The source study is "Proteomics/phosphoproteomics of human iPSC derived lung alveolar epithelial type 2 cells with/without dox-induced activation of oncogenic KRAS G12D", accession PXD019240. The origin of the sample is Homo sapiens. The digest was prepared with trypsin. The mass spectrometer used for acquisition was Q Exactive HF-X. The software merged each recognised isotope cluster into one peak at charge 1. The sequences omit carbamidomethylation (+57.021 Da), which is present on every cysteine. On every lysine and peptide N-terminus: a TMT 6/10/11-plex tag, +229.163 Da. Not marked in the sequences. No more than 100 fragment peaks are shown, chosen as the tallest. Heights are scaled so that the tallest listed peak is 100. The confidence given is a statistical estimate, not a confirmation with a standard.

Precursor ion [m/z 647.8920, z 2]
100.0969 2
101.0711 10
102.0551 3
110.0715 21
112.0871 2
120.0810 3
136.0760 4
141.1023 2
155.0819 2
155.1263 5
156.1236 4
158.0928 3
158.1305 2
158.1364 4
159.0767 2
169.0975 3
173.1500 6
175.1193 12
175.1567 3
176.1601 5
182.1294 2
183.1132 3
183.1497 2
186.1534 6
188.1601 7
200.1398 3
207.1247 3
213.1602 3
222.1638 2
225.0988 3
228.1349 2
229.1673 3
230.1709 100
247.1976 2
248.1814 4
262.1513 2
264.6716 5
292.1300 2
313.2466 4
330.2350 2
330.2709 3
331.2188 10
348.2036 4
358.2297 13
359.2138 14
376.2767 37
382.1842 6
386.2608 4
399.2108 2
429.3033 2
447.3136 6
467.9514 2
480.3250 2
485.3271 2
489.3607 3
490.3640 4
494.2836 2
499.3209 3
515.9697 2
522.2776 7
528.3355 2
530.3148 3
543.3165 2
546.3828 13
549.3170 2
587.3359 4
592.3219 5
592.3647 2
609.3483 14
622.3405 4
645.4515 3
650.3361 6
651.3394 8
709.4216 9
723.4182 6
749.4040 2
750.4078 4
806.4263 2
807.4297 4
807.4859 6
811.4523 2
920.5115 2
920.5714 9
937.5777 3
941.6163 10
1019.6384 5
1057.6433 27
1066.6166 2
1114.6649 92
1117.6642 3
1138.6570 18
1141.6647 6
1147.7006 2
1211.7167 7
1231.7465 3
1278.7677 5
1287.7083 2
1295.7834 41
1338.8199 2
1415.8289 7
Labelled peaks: 376.2767 (y1 +K) | 489.3607 (y2 +I) | 546.3828 (y3 +G) | 645.4515 (y4 +V) | 359.2138 (b1 +E) | 522.2776 (b2 +Y) | 650.3361 (b3 +Q) | 749.4040 (b4 +V) | 806.4263 (b5 +G) | 331.2188 (a1) | 494.2836 (a2) | 622.3405 (a3) | 101.0711 (Q immonium) | 102.0551 (E immonium) | 136.0760 (Y immonium) | 230.1709 (tag ion)
Proposed sequence: EYQVGIK, very likely, 90%
Mass error: -0.3 ppm; Bonds covered: 6 of 6; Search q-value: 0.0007; Source protein: Transcriptional enhancer factor TEF-5 (TEAD3, Q99594); Residues: 104-110; Organism: Homo sapiens; Order not fixed by the main ion series: none